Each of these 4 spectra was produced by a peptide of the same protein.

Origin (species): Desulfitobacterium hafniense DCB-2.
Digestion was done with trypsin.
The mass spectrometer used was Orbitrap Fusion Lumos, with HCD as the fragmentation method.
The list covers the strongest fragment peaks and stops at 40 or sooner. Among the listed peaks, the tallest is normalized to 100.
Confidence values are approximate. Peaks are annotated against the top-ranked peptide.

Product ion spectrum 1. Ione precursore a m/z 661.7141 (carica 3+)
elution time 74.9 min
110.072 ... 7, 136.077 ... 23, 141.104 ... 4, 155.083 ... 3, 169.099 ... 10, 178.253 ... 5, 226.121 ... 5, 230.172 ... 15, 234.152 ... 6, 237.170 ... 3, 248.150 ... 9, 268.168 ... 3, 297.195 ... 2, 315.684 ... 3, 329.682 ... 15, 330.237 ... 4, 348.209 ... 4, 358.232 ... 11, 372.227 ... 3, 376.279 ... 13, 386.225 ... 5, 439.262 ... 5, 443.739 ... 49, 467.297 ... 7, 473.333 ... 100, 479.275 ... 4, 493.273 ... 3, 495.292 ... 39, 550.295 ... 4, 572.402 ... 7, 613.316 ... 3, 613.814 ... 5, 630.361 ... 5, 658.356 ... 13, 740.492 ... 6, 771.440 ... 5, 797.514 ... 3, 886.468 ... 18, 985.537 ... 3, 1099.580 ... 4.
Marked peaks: 376.279 -> y1, 473.333 -> y2, 237.170 -> y2²⁺, 572.402 -> y3, 740.492 -> y5, 797.514 -> y6, 358.232 -> b2, 495.292 -> b3, 248.150 -> b3²⁺, 658.356 -> b4, 329.682 -> b4²⁺, 771.440 -> b5, 386.225 -> b5²⁺, 886.468 -> b6, 443.739 -> b6²⁺, 985.537 -> b7, 493.273 -> b7²⁺, 1099.580 -> b8, 550.295 -> b8²⁺, 613.316 -> b10-H2O²⁺, 613.814 -> b10-NH3²⁺, 330.237 -> a2, 467.297 -> a3, 630.361 -> a4, 141.104 -> int. PA-CO, 155.083 -> int. GP, 169.099 -> int. PA, 226.121 -> int. GPA, 268.168 -> int. PAV, 110.072 -> immonium H, 136.077 -> immonium Y, 230.172 -> tag ion
Assignment: (+229.16)-GAHYLDVNSGPAVPK(+229.16), very high, 99%

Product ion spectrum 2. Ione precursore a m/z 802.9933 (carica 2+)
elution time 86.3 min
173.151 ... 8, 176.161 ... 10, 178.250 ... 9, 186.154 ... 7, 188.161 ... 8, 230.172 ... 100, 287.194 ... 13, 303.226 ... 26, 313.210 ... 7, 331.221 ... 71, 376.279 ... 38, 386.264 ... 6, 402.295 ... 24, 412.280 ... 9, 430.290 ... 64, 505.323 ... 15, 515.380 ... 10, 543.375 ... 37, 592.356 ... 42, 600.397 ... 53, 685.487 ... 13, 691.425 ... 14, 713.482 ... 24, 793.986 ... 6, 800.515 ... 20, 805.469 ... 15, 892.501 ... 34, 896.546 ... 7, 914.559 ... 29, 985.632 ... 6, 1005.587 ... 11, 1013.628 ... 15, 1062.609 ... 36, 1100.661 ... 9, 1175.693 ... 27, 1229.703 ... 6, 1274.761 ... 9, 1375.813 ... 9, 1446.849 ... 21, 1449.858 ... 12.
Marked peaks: 376.279 -> y1, 505.323 -> y2, 592.356 -> y3, 691.425 -> y4, 805.469 -> y5, 892.501 -> y6, 1005.587 -> y7, 1062.609 -> y8, 1175.693 -> y9, 1274.761 -> y10, 331.221 -> b1, 430.290 -> b2, 543.375 -> b3, 600.397 -> b4, 713.482 -> b5, 800.515 -> b6, 914.559 -> b7, 1013.628 -> b8, 1100.661 -> b9, 1229.703 -> b10, 412.280 -> b2-H2O, 896.546 -> b7-H2O, 303.226 -> a1, 402.295 -> a2, 515.380 -> a3, 685.487 -> a5, 985.632 -> a8, 793.986 -> p-H2O²⁺, 230.172 -> tag ion
Assignment: (+229.16)-TVLGLSNVSQ(+0.98)K(+229.16), very high, 99%

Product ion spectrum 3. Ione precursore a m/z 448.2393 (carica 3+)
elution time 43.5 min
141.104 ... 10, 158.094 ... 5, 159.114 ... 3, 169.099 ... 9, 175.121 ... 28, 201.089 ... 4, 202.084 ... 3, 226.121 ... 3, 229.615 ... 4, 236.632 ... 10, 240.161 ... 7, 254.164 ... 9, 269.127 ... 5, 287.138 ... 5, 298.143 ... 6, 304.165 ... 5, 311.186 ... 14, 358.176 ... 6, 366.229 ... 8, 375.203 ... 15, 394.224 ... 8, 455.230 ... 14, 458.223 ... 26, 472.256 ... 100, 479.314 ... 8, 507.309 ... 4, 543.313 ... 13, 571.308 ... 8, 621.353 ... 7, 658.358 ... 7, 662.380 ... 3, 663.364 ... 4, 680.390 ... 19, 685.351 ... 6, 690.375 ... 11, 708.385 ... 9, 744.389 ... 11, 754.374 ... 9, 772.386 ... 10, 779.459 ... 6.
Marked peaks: 175.121 -> y1, 304.165 -> y2, 375.203 -> y3, 472.256 -> y4, 236.632 -> y4²⁺, 658.358 -> y6, 254.164 -> b2, 311.186 -> b3, 458.223 -> b4, 229.615 -> b4²⁺, 571.308 -> b5, 685.351 -> b6, 772.386 -> b7, 158.094 -> y1-NH3, 287.138 -> y2-NH3, 358.176 -> y3-NH3, 455.230 -> y4-NH3, 394.224 -> b4-CH4SO, 507.309 -> b5-CH4SO, 621.353 -> b6-CH4SO, 708.385 -> b7-CH4SO, 754.374 -> b7-H2O, 543.313 -> a5, 744.389 -> a7, 141.104 -> int. PA-CO, 169.099 -> int. PA, 201.089 -> int. AE, 202.084 -> int. NS, 298.143 -> int. PAE
Assignment: RPGM(+15.99)INSVPAER, high, 85%; alternatively RP(+15.99)GMINSVPAER, very low, 15%

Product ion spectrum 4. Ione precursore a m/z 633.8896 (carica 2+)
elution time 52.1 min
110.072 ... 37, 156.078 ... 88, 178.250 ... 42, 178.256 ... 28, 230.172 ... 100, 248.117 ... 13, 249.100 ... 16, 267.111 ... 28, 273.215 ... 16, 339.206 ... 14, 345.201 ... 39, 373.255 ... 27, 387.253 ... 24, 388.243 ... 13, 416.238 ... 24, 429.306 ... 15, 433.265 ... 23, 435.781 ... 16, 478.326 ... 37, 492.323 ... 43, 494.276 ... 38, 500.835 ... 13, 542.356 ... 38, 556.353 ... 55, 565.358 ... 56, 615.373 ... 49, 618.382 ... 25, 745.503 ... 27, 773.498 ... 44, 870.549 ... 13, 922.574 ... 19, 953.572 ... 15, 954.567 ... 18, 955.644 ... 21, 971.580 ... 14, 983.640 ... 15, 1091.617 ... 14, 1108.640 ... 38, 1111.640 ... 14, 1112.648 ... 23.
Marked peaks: 156.078 -> y1, 494.276 -> y4, 922.574 -> y6, 345.201 -> b1, 416.238 -> b2, 773.498 -> b3, 870.549 -> b4, 435.781 -> b4²⁺, 983.640 -> b5, 492.323 -> b5²⁺, 556.353 -> b6²⁺, 267.111 -> y2-NH3, 388.243 -> a2, 745.503 -> a3, 955.644 -> a5, 339.206 -> int. PLQ, 429.306 -> int. AK(+229.16), 110.072 -> immonium H, 230.172 -> tag ion
Assignment: (+229.16)-DAK(+229.16)PLQH, very high, 98%

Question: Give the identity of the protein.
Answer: Dihydropteroate synthase DHPS (Dhaf_2792, B8FX97).

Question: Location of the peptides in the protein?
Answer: DAKPLQH (23-29), GAHYLDVNSGPAVPK (38-52), RPGMINSVPAER (93-104), TVLGLSNVSQK (195-205).

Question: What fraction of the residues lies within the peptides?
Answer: The protein has 264 residues and they cover 45 of them (17%).